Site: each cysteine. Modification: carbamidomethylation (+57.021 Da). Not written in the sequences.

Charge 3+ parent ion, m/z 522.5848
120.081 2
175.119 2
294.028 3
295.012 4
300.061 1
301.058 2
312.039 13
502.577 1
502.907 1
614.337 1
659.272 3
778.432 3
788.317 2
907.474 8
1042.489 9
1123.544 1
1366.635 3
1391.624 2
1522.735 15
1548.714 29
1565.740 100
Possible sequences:
  (+43.01)-RGGETDEFSNVRR (prob. 40%)
  something unlisted (prob. 60%)
Precursor neutral mass: 1564.733 Da
Assigned peaks: immonium F (120.08), y1 (175.12), y5-NH3 (614.34), b6 (659.27), y6 (778.43), b7 (788.32), y7 (907.47), y9 (1123.54), y12 (1366.64), b12 (1391.62), prec (1565.74)

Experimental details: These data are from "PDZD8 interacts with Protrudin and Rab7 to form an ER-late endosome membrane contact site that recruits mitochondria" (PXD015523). organism=Homo sapiens. Conditions of this sample: strain: HCT116; material: cells; treatment: DSP crosslinking; extract: immunoprecipitation, on-bead tryptic digest. The peptides come from proteins digested with trypsin. What were the spectra measured on? Q Exactive Plus. Fragment m/z values are singly charged equivalents where a charge could be assigned, and as recorded otherwise.